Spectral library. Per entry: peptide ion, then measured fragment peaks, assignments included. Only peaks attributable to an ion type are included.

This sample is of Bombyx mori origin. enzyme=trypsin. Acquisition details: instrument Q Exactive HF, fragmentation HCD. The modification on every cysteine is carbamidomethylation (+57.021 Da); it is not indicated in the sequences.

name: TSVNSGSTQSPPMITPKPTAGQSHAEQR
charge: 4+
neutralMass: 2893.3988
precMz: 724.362
masses: [129.066, 157.097, 161.092, 171.077, 175.119, 185.092, 189.087, 202.083, 214.119, 216.098, 226.156, 230.114, 270.145, 303.178, 402.199, 503.259, 540.287, 591.289, 616.986, 640.315, 649.337, 677.341, 677.590, 677.840, 678.348, 703.863, 719.857, 720.106, 720.356, 754.387, 802.735, 831.745, 869.761, 870.095, 876.451, 924.975, 973.502, 1017.018, 1181.569, 1406.716]
heights: [9.80, 16.61, 19.48, 22.43, 25.86, 10.19, 35.81, 21.14, 11.97, 13.18, 18.21, 12.82, 33.59, 13.18, 11.04, 11.02, 11.23, 25.76, 14.74, 12.25, 77.78, 11.27, 16.58, 13.97, 26.76, 28.46, 18.95, 42.04, 47.63, 25.03, 18.47, 16.97, 12.94, 26.13, 10.75, 48.49, 100.00, 36.83, 35.24, 22.82]
annotation: ["internal AG", "internal SP-CO", "a(2)+", "b(2)-H2O+", "y(1)+", "internal SP", "b(2)+", "internal NS", "internal VN", "internal QS", "internal PK", "internal TQ", "b(3)-H2O+", "y(2)+", "b(4)+", "y(4)+", "internal PPMIT", "y(11)++", "y(17)+++", "y(5)+", "y(18)+++", "y(26)++++", "y(26)++++ isotope", "y(26)++++ 2nd isotope", "y(19)+++", "y(13)++", "p-H2O++++", "p-NH3++++", "p-NH3++++ isotope", "y(14)++", "y(23)+++", "y(24)+++", "y(25)+++", "y(25)+++ isotope", "y(16)++", "y(17)++", "y(18)++", "y(19)++", "y(11)+", "y(13)+"]
Conf.: 0.99

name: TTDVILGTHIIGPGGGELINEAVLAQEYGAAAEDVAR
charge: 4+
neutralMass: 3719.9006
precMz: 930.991
masses: [136.076, 175.108, 175.120, 185.129, 200.104, 203.104, 228.135, 244.094, 246.157, 258.110, 300.120, 313.189, 315.131, 318.131, 329.147, 345.226, 389.205, 414.200, 417.200, 442.232, 460.253, 530.284, 589.297, 643.370, 660.334, 731.372, 802.410, 809.930, 859.431, 866.474, 923.023, 938.494, 1022.495, 1044.561, 1051.585, 1080.077, 1129.614, 1151.536, 1164.668, 1186.153, 1221.685, 1262.571, 1279.599, 1463.719]
heights: [66.85, 13.60, 22.51, 7.17, 15.52, 14.29, 6.81, 18.76, 16.35, 19.34, 10.17, 8.16, 14.40, 21.57, 11.50, 17.50, 10.14, 6.79, 23.60, 6.72, 18.65, 15.58, 27.59, 9.86, 54.83, 60.01, 31.96, 14.01, 100.00, 17.99, 11.09, 9.92, 70.41, 11.78, 17.31, 13.05, 15.36, 32.30, 50.20, 8.32, 25.54, 7.84, 29.27, 10.58]
annotation: ["imm. Y", "a(2)+", "y(1)+", "internal LA", "internal AQ", "b(2)+", "internal IN", "internal NE", "y(2)+", "internal QE", "b(3)-H2O+", "internal LAQ", "internal NEA", "b(3)+", "internal AQE", "y(3)+", "a(4)+", "internal NEAV", "b(4)+", "internal LAQE", "y(4)+", "b(5)+", "y(5)+", "b(6)+", "y(6)+", "y(7)+", "y(8)+", "b(17)++", "y(9)+", "b(18)++", "b(19)++", "b(9)+", "y(10)+", "b(21)++", "b(10)+", "b(22)++", "b(23)++", "y(11)+", "b(11)+", "b(24)++", "b(12)+", "y(12)-NH3+", "y(12)+", "y(14)+"]
Conf.: 0.99

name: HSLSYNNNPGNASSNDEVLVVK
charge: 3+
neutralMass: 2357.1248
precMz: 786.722
masses: [127.087, 129.103, 130.087, 136.076, 147.113, 155.082, 225.099, 246.182, 269.125, 338.184, 340.163, 345.251, 407.205, 425.216, 457.195, 458.335, 465.708, 534.234, 557.404, 570.269, 588.279, 591.254, 599.767, 626.775, 635.286, 686.447, 702.323, 714.873, 780.716, 781.046, 801.474, 816.365, 912.397, 913.384, 915.523, 930.410, 1002.552, 1084.488, 1089.584, 1160.621, 1274.664, 1331.688, 1428.739]
heights: [8.81, 36.06, 21.01, 43.55, 43.14, 16.92, 28.10, 39.21, 37.79, 11.02, 16.38, 18.32, 9.42, 15.42, 8.82, 18.86, 17.76, 8.35, 8.01, 9.28, 10.69, 10.15, 7.55, 14.04, 58.15, 8.83, 20.69, 62.89, 15.36, 45.39, 10.10, 37.06, 9.28, 26.98, 16.52, 100.00, 36.74, 13.84, 67.63, 29.20, 14.89, 10.05, 17.36]
annotation: ["internal PG-CO", "y(1)-H2O+", "y(1)-NH3+", "imm. Y", "y(1)+", "internal PG", "b(2)+", "y(2)+", "internal NPG", "b(3)+", "internal PGNA", "y(3)+", "b(4)-H2O+", "b(4)+", "b(8)-NH3++", "y(4)+", "b(8)++", "b(10)-NH3++", "y(5)+", "b(5)-H2O+", "b(5)+", "b(11)-NH3++", "b(11)++", "b(12)-NH3++", "b(12)++", "y(6)+", "b(6)+", "y(14)++", "p-H2O+++", "p-NH3+++", "y(7)+", "b(7)+", "b(8)-H2O+", "b(8)-NH3+", "y(8)+", "b(8)+", "y(9)+", "b(10)+", "y(10)+", "y(11)+", "y(12)+", "y(13)+", "y(14)+"]
Conf.: 0.99

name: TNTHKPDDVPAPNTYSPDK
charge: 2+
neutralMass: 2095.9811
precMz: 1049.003
masses: [129.102, 136.076, 147.113, 211.119, 216.098, 239.114, 262.139, 266.162, 313.151, 359.193, 367.210, 426.211, 436.194, 446.225, 454.205, 582.300, 609.289, 710.338, 794.379, 904.405, 909.407, 921.432, 941.455, 992.475, 1008.478, 1040.004, 1040.498, 1089.523, 1176.564, 1188.592, 1303.619, 1418.640, 1497.689, 1498.693, 1515.698, 1643.792, 1738.813]
heights: [47.01, 5.47, 11.28, 6.51, 6.38, 12.13, 5.57, 30.99, 5.43, 32.45, 8.96, 26.48, 10.97, 22.73, 31.91, 72.42, 5.16, 6.31, 5.91, 27.38, 19.45, 38.57, 5.58, 5.36, 25.79, 10.33, 19.08, 50.35, 13.48, 22.54, 9.77, 5.78, 8.03, 8.05, 100.00, 13.23, 6.52]
annotation: ["y(1)-H2O+", "imm. Y", "y(1)+", "internal TH-CO", "b(2)+", "internal TH", "y(2)+", "internal HK", "internal PNT", "y(3)+", "internal THK", "a(4)+", "b(4)-H2O+", "y(4)+", "b(4)+", "b(5)+", "y(5)+", "y(6)+", "b(7)+", "y(8)-NH3+", "b(8)+", "y(8)+", "y(17)++", "y(9)+", "b(9)+", "p-H2O++", "p-H2O++ isotope", "y(10)+", "b(11)+", "y(11)+", "y(12)+", "y(13)+", "y(14)-H2O+", "y(14)-H2O+ isotope", "y(14)+", "y(15)+", "b(16)+"]
Conf.: 0.99